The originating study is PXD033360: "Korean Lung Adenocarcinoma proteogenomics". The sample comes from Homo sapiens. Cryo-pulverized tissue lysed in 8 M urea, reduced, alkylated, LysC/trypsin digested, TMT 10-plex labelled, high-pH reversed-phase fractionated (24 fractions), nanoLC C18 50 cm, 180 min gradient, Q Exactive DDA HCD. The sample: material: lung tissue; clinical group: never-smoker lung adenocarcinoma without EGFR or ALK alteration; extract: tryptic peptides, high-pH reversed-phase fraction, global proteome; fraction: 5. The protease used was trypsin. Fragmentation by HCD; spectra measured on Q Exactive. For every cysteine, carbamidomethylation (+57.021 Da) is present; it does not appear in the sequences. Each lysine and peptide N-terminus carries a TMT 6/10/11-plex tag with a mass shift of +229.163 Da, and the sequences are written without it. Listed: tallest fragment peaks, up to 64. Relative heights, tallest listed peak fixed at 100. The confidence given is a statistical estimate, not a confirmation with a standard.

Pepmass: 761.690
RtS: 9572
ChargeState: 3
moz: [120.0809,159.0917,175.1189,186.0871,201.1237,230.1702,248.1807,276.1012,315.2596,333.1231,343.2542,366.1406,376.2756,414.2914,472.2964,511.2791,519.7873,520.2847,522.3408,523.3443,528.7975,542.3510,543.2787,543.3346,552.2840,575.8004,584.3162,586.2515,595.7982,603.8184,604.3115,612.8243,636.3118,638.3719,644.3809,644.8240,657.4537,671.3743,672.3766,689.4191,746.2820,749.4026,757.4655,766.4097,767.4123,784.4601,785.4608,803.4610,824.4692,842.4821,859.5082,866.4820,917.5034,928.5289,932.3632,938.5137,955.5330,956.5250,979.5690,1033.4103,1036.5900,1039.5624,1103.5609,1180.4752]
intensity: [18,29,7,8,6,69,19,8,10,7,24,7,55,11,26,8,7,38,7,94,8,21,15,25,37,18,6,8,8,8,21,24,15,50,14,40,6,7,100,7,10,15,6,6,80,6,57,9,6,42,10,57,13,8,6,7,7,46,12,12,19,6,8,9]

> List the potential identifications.
LAQFNNWFTWCHNCR
Est. probability: 0.99

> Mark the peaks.
- 175.1189: y1
- 586.2515: y4
- 746.2820: y5
- 932.3632: y6
- 1033.4103: y7
- 1180.4752: y8
- 343.2542: b1
- 414.2914: b2
- 542.3510: b3
- 689.4191: b4
- 803.4610: b5
- 917.5034: b6
- 315.2596: a1
- 120.0809: immonium F
- 159.0917: immonium W
- 230.1702: tag ion

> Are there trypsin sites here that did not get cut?
Zero.

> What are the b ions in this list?
b1, b2, b3, b4, b5 and b6.